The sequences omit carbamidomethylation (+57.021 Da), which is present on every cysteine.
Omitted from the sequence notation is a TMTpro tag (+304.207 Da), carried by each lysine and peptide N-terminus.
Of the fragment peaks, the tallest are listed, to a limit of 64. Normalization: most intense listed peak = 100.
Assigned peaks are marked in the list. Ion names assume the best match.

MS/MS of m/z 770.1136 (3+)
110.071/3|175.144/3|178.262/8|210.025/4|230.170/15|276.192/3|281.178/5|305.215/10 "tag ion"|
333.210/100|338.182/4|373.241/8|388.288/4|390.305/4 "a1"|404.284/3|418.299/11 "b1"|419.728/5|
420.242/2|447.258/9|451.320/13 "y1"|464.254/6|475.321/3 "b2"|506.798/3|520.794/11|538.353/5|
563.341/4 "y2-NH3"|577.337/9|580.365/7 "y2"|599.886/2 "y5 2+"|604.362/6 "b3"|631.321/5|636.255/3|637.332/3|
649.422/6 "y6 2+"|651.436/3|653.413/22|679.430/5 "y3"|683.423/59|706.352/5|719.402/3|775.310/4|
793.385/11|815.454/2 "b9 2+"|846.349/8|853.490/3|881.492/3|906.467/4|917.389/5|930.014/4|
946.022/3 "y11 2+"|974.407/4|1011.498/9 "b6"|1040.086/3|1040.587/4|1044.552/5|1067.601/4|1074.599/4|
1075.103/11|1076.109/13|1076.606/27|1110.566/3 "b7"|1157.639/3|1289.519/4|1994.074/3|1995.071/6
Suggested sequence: LGEYEDVSKVEK
Assignment confidence: strong
Modified residues: only the fixed ones; Chemical formula: C85[13C]21H173N17[15N]6O32; Monoisotopic mass: 2307.3144 Da; Mass error: +2.0 ppm; Backbone bonds with an ion: 8 of 11; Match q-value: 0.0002; Source protein: Tubulin-folding cofactor B (Tbcb, Q9D1E6); Position in protein: 95-106

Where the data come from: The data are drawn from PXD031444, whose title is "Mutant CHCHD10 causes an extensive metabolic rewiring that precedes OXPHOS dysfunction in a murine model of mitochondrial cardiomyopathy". The sample analysed here came from Mus musculus. Conditions of this sample: material: heart. Protein cleavage by trypsin. Instrument used: Orbitrap Fusion Lumos. Fragmentation used: HCD.